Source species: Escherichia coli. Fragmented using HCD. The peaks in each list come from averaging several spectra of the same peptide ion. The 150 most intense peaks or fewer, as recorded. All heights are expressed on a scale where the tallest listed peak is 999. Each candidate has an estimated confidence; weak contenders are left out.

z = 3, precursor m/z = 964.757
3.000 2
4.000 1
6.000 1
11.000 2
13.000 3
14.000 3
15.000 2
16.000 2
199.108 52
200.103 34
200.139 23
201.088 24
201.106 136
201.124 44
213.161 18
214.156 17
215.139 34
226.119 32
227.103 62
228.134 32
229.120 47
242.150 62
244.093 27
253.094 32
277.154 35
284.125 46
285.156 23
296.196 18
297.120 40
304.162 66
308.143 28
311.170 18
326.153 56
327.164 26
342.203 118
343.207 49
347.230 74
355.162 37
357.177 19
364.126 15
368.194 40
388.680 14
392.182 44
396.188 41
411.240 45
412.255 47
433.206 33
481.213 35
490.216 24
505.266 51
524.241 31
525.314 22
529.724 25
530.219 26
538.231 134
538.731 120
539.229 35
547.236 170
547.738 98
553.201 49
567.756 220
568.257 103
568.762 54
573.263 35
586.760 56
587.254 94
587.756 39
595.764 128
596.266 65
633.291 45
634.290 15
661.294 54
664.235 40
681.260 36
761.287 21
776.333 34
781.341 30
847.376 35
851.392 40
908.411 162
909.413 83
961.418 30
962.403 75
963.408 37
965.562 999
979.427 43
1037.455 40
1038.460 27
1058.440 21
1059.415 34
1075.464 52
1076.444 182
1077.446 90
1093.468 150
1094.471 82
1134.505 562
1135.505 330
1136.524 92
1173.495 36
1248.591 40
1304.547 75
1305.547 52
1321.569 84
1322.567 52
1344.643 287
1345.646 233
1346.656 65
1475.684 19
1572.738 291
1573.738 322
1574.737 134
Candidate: Q(-17.03)ANVQHDADNPM(+15.99)PMPIPEGAFAEEER
Assignment confidence: medium, 80%
Not ruled out: Q(-17.03)ANVQHDADNPMPM(+15.99)PIPEGAFAEEER (very low, 20%)
The fragments leave the site open.
Organism: Escherichia coli
Annotation, taking the likeliest candidate: 1134.505 -> y10; 1135.505 -> y10 13C; 1573.738 -> y14 13C; 1572.738 -> y14; 1344.643 -> y12; 1345.646 -> y12 13C; 567.756 -> y10(2+); 1076.444 -> b10; 908.411 -> y8; 1574.737 -> y14 13C2; 568.257 -> y10(2+) 13C; 587.254 -> b11(2+); 1136.524 -> y10 13C2; 1077.446 -> b10 13C; 909.413 -> y8 13C; 962.403 -> b9; 304.162 -> y2; 1346.656 -> y12 13C2; 227.103 -> internal PE; 326.153 -> internal PMP; 568.762 -> y10(2+) 13C2; 199.108 -> internal PE-CO; 284.125 -> internal PEG; 633.291 -> y5; 396.188 -> b4; 297.120 -> b3; 368.194 -> a4; 851.392 -> y7; 1037.455 -> y9; 587.756 -> b11(2+) 13C; 355.162 -> internal PEGA; 963.408 -> b9 13C; 1173.495 -> b11; 573.263 -> internal PEGAFA; 847.376 -> b8; 776.333 -> b7; 1059.415 -> b10-NH3; 433.206 -> y3; 253.094 -> internal HD; 228.134 -> internal VQ; 524.241 -> b5; 308.143 -> y5-H2O(2+); 1038.460 -> y9 13C; 530.219 -> b10-H2O(2+) 13C; 529.724 -> b10-H2O(2+); 201.088 -> internal AE; 285.156 -> internal ANV; 200.139 -> internal VQ-CO; 1058.440 -> b10-H2O; 1475.684 -> y13; 634.290 -> y5 13C